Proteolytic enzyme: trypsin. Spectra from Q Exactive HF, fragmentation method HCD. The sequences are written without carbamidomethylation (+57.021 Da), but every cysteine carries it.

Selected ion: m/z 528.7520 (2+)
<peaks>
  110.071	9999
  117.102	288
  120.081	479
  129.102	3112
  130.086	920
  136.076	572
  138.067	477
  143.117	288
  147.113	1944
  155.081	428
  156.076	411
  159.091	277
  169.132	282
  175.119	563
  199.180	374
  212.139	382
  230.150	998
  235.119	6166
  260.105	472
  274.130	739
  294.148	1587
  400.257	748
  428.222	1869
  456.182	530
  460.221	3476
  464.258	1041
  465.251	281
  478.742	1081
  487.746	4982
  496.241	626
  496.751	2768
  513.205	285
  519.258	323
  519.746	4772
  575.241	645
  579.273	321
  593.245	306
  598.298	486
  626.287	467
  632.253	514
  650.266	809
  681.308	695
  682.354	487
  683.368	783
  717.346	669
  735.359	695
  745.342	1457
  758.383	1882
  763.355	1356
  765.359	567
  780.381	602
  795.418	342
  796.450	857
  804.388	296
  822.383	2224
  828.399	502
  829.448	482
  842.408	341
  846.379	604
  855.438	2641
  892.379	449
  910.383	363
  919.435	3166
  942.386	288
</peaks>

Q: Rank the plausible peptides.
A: HPGWDGIM[Oxidation]K - 0.99

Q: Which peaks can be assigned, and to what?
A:
y1: 147.113
y2: 294.148
y4: 464.258
y6: 765.359
y7: 822.383
y8: 919.435
y8++: 460.221
b2: 235.119
b5: 593.245
b6: 650.266
b7: 763.355
b8: 910.383
y1-H2O: 129.102
y1-NH3: 130.086
y2-CH4SO: 230.150
y4-CH4SO: 400.257
y7-CH4SO: 758.383
y8-CH4SO: 855.438
y8-CH4SO++: 428.222
b3-H2O: 274.130
b5-H2O: 575.241
b6-H2O: 632.253
b7-H2O: 745.342
b8-H2O: 892.379
a7: 735.359
precursor-CH4SO++: 496.751
precursor-H2O++: 519.746
PG internal: 155.081
PGWDG internal: 513.205
imm. H: 110.071
imm. W: 159.091

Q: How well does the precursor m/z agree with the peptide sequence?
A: The theoretical m/z is 528.7502, which gives an error of +3.4 ppm.